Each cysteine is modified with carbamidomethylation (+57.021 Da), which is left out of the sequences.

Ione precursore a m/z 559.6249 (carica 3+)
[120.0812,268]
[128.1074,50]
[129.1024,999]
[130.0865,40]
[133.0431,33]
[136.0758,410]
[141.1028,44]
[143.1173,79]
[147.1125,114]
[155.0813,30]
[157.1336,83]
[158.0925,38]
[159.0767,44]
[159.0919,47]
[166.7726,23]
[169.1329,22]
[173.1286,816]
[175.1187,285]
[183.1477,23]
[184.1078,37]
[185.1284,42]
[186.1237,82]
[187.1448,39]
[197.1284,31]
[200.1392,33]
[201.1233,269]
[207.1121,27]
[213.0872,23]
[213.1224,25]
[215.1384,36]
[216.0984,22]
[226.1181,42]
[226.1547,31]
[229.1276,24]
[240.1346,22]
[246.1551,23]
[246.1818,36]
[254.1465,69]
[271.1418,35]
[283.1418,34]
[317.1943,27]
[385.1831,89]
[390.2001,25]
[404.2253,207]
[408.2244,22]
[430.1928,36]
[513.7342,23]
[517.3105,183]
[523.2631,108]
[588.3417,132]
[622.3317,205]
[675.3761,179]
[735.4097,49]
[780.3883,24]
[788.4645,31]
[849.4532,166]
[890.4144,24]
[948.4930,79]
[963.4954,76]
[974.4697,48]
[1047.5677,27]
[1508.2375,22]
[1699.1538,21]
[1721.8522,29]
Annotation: y1 +R at 175.1187, y2 +A at 246.1551, y3 +A at 317.1943, y4 +S at 404.2253, y5 +I at 517.3105, y6 +A at 588.3417, y7 +S at 675.3761, y8 +L at 788.4645, y9 +C at 948.4930, y10 +V at 1047.5677, b2 +SI at 201.1233, y1-NH3 at 158.0925, y2-NH3 at 229.1276, a2 at 173.1286, DGKE internal at 430.1928, imm(C(cam)) at 133.0431
Likeliest peptide: SIDGKEVCLSAISAAR
How sure: 99%
Could also be: -
Mods: only the fixed ones; Elemental formula: C69H121N21O25S; Theoretical neutral mass: 1675.8563 Da; Precursor error: -2.1 ppm; Intensity explained: 38%; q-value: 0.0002

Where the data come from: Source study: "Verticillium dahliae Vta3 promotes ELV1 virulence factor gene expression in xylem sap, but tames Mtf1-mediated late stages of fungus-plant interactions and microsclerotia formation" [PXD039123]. The analysed material came from Verticillium dahliae JR2. Recorded for this sample: strain: JR2; material: mycelium; medium: potato dextrose medium; time: 5 days growth; extract: GFP-Trap pull-down eluate. Protease for the digest: trypsin. Spectra from Q Exactive HF. Charge deconvolution was applied to those fragments whose charge was readable.